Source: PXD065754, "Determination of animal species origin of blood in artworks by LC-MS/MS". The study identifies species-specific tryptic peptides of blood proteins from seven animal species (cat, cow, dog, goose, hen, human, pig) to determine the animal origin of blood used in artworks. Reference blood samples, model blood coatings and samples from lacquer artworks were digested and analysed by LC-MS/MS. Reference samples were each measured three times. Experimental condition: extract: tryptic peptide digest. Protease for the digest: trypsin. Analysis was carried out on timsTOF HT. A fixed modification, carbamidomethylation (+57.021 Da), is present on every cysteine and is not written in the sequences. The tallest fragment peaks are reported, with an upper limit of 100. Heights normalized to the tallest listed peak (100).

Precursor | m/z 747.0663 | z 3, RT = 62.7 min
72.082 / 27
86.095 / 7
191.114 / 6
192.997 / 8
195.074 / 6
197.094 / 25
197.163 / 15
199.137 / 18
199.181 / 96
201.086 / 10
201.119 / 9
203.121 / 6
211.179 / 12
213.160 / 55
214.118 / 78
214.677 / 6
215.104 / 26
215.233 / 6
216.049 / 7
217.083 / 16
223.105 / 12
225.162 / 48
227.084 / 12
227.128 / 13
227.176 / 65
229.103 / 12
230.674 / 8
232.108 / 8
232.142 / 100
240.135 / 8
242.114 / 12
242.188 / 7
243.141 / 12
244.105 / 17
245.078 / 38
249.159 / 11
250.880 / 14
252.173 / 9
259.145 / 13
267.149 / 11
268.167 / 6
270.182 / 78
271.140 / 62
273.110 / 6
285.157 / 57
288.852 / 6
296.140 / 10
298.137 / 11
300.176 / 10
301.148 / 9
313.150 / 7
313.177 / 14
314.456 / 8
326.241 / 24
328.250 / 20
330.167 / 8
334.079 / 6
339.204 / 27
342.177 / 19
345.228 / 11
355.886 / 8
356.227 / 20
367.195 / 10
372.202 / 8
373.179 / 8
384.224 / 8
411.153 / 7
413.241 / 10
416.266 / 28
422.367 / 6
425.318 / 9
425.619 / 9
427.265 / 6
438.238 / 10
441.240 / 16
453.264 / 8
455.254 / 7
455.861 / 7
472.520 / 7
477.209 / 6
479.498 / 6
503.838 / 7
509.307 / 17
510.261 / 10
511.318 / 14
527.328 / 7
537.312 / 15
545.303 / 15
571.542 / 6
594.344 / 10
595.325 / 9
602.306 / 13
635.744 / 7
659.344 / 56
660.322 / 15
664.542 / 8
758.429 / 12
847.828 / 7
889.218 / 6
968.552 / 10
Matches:
  GLVNGLWGKVNVDEVGGEALGR (0.90)
Theoretical neutral mass: 2238.1757 Da
Bonds covered: 9 of 21
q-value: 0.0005
From protein: Hemoglobin subunit beta-A/B (HBB, P07412)
Location: 9-30
Protein's organism: Felis catus
Precursor neutral mass: 2238.177 Da
Order taken from the database: G1-V3, L6-E14, G21-R22
Ion assignments: y2 232.142; b3 270.182; int VGG 214.118; int VNG 271.140; int NGL 285.157; y7 659.344; y4 416.266; immonium V 72.082; a4 356.227; b5 441.240; b6-17 537.312; y5 545.303; y8 758.429; y3 345.228; b4-17 367.195; b3-18 252.173; int WGK 372.202; b4 384.224; immonium L/I 86.095; a3 242.188